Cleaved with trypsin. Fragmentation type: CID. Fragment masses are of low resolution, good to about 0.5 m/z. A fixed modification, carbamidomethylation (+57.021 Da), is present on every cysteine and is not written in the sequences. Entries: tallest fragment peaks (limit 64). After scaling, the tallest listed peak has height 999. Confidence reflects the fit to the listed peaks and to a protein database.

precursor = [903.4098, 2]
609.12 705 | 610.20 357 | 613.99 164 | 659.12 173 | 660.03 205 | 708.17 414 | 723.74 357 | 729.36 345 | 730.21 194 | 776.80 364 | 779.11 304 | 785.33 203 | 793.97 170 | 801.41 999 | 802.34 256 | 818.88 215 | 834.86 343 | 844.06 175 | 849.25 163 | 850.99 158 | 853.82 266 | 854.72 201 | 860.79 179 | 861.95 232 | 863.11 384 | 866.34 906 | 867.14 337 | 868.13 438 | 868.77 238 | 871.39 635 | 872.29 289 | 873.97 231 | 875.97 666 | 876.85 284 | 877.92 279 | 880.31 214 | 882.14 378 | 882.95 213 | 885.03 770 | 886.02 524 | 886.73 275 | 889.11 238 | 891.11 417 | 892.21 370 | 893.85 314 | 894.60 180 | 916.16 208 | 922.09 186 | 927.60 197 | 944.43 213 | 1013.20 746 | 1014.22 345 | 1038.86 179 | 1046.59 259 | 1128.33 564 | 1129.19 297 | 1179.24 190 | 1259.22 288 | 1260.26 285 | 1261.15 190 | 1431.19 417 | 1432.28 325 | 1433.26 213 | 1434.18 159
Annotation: 609.12 -> y5; 708.17 -> y6 +V; 779.11 -> y7 +A; 866.34 -> y8 +S; 1013.20 -> y9 +F; 1128.33 -> y10 +D; 1259.22 -> y11 +M; 1431.19 -> y13 +GD; 801.41 -> y15^2 +GL; 849.25 -> y8-17; 660.03 -> b7-18; 922.09 -> b9-18; 1179.24 -> b12-18; 610.20 -> y5 isotope; 1014.22 -> y9 isotope; 1129.19 -> y10 isotope; 1260.26 -> y11 isotope; 1432.28 -> y13 isotope
Proposed peptide: GM(ox)GLGDMDFSAVYEAVK - 0.95
Chemical formula: C78H120N18O27S2; Precursor error: +2.1 ppm; Matched intensity: 37%; Bonds covered: 9 of 16; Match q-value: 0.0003; Stretches of unproven order: G1-M2, G3-L4, G5-D6, Y13-K17